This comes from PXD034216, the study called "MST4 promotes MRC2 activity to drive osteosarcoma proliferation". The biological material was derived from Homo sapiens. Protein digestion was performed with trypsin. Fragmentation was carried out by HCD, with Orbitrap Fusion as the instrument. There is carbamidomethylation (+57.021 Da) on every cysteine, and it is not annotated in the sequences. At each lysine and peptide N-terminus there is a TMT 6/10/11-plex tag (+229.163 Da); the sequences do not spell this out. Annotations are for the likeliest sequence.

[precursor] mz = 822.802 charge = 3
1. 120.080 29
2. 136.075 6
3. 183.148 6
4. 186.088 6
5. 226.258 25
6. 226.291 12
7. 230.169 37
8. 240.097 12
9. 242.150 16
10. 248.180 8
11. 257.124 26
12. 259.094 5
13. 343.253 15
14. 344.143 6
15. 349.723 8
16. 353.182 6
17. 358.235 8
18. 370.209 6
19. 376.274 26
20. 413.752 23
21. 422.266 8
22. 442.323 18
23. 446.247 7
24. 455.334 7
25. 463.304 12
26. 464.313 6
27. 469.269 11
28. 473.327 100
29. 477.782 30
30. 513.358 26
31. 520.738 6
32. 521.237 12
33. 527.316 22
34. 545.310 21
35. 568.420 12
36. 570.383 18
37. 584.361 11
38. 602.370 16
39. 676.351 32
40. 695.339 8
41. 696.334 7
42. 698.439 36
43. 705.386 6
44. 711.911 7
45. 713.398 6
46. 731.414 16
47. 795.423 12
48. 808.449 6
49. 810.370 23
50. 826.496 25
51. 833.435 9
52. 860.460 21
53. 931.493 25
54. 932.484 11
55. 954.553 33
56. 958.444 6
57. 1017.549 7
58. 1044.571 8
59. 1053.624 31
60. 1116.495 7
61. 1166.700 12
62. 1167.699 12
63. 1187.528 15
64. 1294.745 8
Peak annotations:
y1 +K 376.274
y2 +P 473.327
y3 +E 602.370
y4 +E 731.414
y5 +E 860.460
y6 +A 931.493
y7 +L 1044.571
b1 +L 343.253
b2 +V 442.323
b3 +A 513.358
b4 +G 570.383
b5 +Q 698.439
b6 +Q 826.496
b7 +Q 954.553
b8 +V 1053.624
b9 +L 1166.700
y3-18 584.361
y4-18 713.398
GQ internal 186.088
LQ internal 242.150
QQ internal 257.124
EE internal 259.094
LQQ internal 370.209
cleaved tag 230.169
b9 iso1 1167.699
Likeliest peptide: LVAGQQQVLQQLAEEEPK
P(correct): 0.99
PTMs: only the fixed ones | Molecular formula: C103[13C]8H186N26[15N]2O34 | Theoretical neutral mass: 2465.3895 Da | Share of listed intensity explained: 54% | Backbone bonds with an ion: 16 of 17 | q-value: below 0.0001 | Protein: 1-phosphatidylinositol 4,5-bisphosphate phosphodiesterase beta-3 (PLCB3, Q01970) | Taxon: Homo sapiens